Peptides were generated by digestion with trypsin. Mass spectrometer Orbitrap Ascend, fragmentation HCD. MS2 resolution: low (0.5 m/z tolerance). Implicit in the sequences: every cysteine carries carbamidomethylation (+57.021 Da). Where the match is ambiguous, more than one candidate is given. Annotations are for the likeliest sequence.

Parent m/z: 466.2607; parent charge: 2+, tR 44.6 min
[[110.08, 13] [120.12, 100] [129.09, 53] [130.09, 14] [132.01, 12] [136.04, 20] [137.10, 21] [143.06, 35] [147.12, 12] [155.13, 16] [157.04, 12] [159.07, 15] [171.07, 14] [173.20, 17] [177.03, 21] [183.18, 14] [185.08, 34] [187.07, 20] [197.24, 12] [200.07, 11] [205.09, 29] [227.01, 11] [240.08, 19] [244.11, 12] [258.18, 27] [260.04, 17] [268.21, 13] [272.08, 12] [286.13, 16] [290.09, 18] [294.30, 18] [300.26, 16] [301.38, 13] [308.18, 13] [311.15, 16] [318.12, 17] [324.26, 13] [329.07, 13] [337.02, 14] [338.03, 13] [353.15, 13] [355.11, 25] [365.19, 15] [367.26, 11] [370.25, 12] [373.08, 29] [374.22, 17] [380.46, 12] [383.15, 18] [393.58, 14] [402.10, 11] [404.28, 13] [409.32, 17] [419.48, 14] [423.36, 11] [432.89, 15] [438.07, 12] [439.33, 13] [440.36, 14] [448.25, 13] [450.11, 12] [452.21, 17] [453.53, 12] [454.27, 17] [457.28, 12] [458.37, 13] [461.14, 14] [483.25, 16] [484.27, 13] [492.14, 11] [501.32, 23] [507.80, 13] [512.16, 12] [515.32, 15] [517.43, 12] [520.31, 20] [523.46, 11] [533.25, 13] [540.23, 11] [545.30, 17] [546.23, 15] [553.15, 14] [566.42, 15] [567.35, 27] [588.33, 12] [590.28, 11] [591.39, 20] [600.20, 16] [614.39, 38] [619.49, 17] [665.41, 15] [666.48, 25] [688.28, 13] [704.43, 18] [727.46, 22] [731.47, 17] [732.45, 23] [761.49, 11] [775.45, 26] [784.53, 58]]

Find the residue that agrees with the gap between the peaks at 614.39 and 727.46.
Measured gap 113.07 versus residue mass 113.08: a match to leucine or isoleucine (L/I).

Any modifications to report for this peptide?
Yes, this peptide carries a heavy SILAC label on K8.

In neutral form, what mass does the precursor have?
Taking the proton mass 1.00728 off the m/z and then multiplying by 2 gives 930.507 Da.

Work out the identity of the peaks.
155.13 y1 +K(+8.01); 286.13 y2 +M; 501.32 y4 +QS; 614.39 y5 +I; 727.46 y6 +L; 784.53 y7 +G; 205.09 b2 +FG; 318.12 b3 +L; 268.21 y2-H2O; 457.28 precursor-H2O++

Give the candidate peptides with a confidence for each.
FGLIQSMK(+8.01)
ID confidence: secure, 99%

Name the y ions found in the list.
y1, y2, y4, y5, y6 and y7.

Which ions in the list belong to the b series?
b2 and b3.

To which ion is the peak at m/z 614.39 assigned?
That's y5 at m/z 614.39, in other words the last 5 residues (IQSMK), charge 1+.

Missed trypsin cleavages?
No.